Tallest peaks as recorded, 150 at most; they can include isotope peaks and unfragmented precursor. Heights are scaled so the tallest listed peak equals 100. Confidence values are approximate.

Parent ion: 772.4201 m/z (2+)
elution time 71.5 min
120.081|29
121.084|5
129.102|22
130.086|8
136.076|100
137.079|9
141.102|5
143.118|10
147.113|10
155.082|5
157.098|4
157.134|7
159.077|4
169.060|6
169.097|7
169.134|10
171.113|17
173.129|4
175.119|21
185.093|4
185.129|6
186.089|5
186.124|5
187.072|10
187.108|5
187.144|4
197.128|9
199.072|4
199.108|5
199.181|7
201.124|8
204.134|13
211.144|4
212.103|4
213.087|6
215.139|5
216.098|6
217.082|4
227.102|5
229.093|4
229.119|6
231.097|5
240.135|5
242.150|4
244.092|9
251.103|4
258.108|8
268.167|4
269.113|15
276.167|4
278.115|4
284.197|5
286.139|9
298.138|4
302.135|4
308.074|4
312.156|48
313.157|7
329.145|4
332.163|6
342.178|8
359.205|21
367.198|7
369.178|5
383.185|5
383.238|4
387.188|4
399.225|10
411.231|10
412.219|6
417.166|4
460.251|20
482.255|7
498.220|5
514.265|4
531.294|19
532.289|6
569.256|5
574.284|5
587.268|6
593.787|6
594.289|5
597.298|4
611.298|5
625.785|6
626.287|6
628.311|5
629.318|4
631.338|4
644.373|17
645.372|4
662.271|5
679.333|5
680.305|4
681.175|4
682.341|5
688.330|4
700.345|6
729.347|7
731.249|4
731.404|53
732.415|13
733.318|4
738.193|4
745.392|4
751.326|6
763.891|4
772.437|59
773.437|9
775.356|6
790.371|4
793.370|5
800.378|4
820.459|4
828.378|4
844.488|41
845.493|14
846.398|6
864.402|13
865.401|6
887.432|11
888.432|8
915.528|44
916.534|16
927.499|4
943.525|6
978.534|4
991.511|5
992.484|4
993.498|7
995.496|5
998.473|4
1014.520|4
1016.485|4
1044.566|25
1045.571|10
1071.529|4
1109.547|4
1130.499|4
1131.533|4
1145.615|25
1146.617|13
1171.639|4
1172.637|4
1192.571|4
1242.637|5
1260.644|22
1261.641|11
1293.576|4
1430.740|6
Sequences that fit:
1. LGLDTEALSLATPSR	very high, 99%
Mass error: +0.2 ppm; Precursor neutral mass: 1542.826 Da; Residues whose order the peaks leave open: P13-S14
Assigned peaks:
a2: 143.118
b2: 171.113
y1: 175.119
b3: 284.197
GLD internal: 286.139
TEA internal: 302.135
y3-NH3: 342.178
y3: 359.205
GLDT internal: 387.188
b4: 399.225
y4: 460.251
b5-H2O: 482.255
y5-NH3: 514.265
y5: 531.294
b6-H2O: 611.298
y6: 644.373
y6 isotope: 645.372
b7-H2O: 682.341
b7: 700.345
y7: 731.404
y8: 844.488
y8 isotope: 845.493
y9: 915.528
y9 isotope: 916.534
y10: 1044.566
y10 isotope: 1045.571
y11: 1145.615
y11 isotope: 1146.617
y12-H2O: 1242.637
y12: 1260.644
y12 isotope: 1261.641
y14: 1430.740

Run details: Sample conditions: organism: Undaria pinnatifida; medium: Provasoli enriched seawater; extract: acid-extracted histones, in-gel trypsin digest; method: Orbitrap Astral, data-dependent acquisition. The peptides come from proteins digested with trypsin. The spectra were recorded with HCD fragmentation.